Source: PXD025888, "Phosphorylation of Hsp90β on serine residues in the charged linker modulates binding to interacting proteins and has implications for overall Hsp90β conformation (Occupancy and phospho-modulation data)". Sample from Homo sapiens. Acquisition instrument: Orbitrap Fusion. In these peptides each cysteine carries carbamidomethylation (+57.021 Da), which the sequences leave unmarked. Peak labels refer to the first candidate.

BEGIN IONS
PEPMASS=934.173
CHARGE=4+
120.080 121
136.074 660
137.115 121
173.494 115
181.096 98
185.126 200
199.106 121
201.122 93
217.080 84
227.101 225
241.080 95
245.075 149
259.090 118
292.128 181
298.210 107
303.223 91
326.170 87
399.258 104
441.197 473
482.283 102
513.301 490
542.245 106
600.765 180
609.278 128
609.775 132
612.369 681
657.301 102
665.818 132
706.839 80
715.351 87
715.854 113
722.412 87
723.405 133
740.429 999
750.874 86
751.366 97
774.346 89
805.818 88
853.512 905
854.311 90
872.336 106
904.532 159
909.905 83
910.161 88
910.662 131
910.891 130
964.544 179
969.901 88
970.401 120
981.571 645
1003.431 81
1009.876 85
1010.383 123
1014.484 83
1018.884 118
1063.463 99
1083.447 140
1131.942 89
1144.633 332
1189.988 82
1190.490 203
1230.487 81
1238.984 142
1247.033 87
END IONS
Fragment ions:
136.074,Imm-Y
181.096,int(TP-H2O)
185.126,y1
199.106,int(TP)
217.080,int(DT)
227.101,int(PE)
292.128,int(YQ)
298.210,y2
303.223,b2
326.170,int(PEV)
399.258,y3
441.197,int(PEVD)
482.283,y8-H2O 2+
513.301,y4
612.369,y5
722.412,y6-H2O
723.405,y6-NH3
740.429,y6
774.346,b7-H3PO4
853.512,y7
854.311,b15 2+
872.336,b7
964.544,y8-NH3
969.901,b18-H3PO4 2+
970.401,b18-H3PO4 2+ isotope
981.571,y8
1003.431,b10-H3PO4
1009.876,b18-H2O 2+
1010.383,b18-H2O 2+ isotope
1018.884,b18 2+
1131.942,b20 2+
1144.633,y9
1189.988,b22-H3PO4 2+
1190.490,b22-H3PO4 2+ isotope
1238.984,b22 2+
Match: R(+10)K(+8)GS(ph)DDDGGDS(ph)PVQDIDTPEVDLYQLQVNTLR(+10)
Assignment confidence: 0.95
Modified residues: a heavy SILAC label on R1, a heavy SILAC label on K2, phosphorylation on S4, phosphorylation on S11 and a heavy SILAC label on R32
Monoisotopic mass: 3732.6552 Da
Intensity explained: 72%
Bonds covered: 15 of 31
Protein: Histone deacetylase complex subunit SAP30 (SAP30, O75446)
Residues: 128-159
Organism: Homo sapiens
Neutral mass: 3732.663 Da
Residues the ladder does not order: R1-K2, G3-D7, G8-D15, I16-T18, P19-E20, V21-D22